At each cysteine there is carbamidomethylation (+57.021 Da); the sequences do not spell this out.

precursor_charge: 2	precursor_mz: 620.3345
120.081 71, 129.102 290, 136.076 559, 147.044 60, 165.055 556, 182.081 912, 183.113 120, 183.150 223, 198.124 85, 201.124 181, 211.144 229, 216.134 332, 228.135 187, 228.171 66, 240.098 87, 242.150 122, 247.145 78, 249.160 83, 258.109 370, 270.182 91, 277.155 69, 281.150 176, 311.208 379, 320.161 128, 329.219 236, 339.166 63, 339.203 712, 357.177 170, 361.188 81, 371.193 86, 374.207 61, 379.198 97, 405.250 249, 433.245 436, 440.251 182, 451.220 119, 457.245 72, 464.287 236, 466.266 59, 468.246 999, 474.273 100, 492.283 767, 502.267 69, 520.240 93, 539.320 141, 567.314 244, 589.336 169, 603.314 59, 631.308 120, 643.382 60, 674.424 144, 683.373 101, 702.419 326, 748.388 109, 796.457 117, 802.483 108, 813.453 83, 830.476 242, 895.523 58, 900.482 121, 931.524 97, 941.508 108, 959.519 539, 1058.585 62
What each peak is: 182.081 (y1), 281.150 (y2), 748.388 (y6), 216.134 (b2), 329.219 (b3), 492.283 (b4), 589.336 (b5), 702.419 (b6), 830.476 (b7), 959.519 (b8), 1058.585 (b9), 520.240 (y4-H2O), 198.124 (b2-H2O), 311.208 (b3-H2O), 474.273 (b4-H2O), 813.453 (b7-NH3), 941.508 (b8-H2O), 464.287 (a4), 674.424 (a6), 802.483 (a7), 931.524 (a8), 339.166 (int(QEV-H2O)), 339.203 (int(PLQ)), 357.177 (int(QEV)), 371.193 (int(LQE)), 374.207 (int(LYP)), 405.250 (int(KLY)), 468.246 (int(PLQE)), 502.267 (int(YPLQ)), 567.314 (int(PLQEV)), 136.076 (Y immonium)
Match: SKLYPLQEVY (firm, 99%)
Monoisotopic mass: 1238.6547 Da | Mass error: -0.2 ppm | Matched intensity: 64% | Cleavages seen: 8 of 9 | Taxon: Caenorhabditis elegans | Precursor neutral mass: 1238.654 Da | Peptide ends: one end was not made by the enzyme | Order not fixed by the main ion series: S1-K2

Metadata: Material from Caenorhabditis elegans was analysed. Conditions of this sample: strain: syp-4::ha(ie29); gfp::cosa-1(meIs8); genotype: HA-tagged SYP-4, GFP-tagged COSA-1; material: meiotic nuclei from germline; time: young adult (48 hours after L1); medium: peptone-enriched nematode growth medium with E. coli OP50; treatment: bait: anti-HA antibody (SYP-4::HA); extract: anti-HA immunoprecipitation, in-gel digestion. Protease used: chymotrypsin.